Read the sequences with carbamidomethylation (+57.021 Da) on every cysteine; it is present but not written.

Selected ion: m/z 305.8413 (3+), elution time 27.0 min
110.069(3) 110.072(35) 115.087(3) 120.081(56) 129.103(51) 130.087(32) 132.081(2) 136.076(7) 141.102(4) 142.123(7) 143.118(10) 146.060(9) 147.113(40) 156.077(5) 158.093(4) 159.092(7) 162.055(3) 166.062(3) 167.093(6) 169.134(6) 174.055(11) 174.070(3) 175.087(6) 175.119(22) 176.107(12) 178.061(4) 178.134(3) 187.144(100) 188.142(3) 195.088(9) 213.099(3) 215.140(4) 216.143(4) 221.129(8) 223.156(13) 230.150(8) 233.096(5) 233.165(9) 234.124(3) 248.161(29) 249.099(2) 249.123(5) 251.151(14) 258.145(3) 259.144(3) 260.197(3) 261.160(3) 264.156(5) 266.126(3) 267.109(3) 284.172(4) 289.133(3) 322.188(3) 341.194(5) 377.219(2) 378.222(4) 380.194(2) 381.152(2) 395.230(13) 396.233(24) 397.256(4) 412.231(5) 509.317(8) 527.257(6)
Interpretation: KFLDAGHK (confidence 99%)
Monoisotopic mass: 914.4974 Da; Precursor mass error: +5.1 ppm; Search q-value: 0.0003; Observed mass: 914.502 Da
Assigned peaks:
110.069(3) [?] 110.072(35) [imm. H] 115.087(3) [?] 120.081(56) [imm. F] 129.103(51) [y1-H2O] 130.087(32) [y1-NH3] 132.081(2) [?] 136.076(7) [?] 141.102(4) [?] 142.123(7) [?] 143.118(10) [?] 146.060(9) [?] 147.113(40) [y1] 156.077(5) [?] 158.093(4) [?] 159.092(7) [?] 162.055(3) [?] 166.062(3) [?] 167.093(6) [?] 169.134(6) [?] 174.055(11) [?] 174.070(3) [?] 175.087(6) [?] 175.119(22) [?] 176.107(12) [?] 178.061(4) [?] 178.134(3) [?] 187.144(100) [?] 188.142(3) [?] 195.088(9) [?] 213.099(3) [?] 215.140(4) [?] 216.143(4) [?] 221.129(8) [?] 223.156(13) [?] 230.150(8) [?] 233.096(5) [?] 233.165(9) [?] 234.124(3) [?] 248.161(29) [?] 249.099(2) [?] 249.123(5) [?] 251.151(14) [?] 258.145(3) [?] 259.144(3) [b2-NH3] 260.197(3) [?] 261.160(3) [?] 264.156(5) [?] 266.126(3) [internal-AGH] 267.109(3) [?] 284.172(4) [y2] 289.133(3) [?] 322.188(3) [?] 341.194(5) [y3] 377.219(2) [?] 378.222(4) [?] 380.194(2) [?] 381.152(2) [internal-DAGH] 395.230(13) [?] 396.233(24) [?] 397.256(4) [?] 412.231(5) [y4] 509.317(8) [?] 527.257(6) [y5]

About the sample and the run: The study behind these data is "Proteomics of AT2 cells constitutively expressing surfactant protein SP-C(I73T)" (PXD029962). The sample is from Mus musculus. Sample details: strain: C57BL/6J; material: isolated lung alveolar type 2 cells; genotype: Sftpc I73T knock-in with Emc3 deletion in AT2 cells (I73T/CreERT;Emc3 flox/flox). Digest: trypsin. For these measurements the instrument was Q Exactive HF and fragmentation was done by HCD.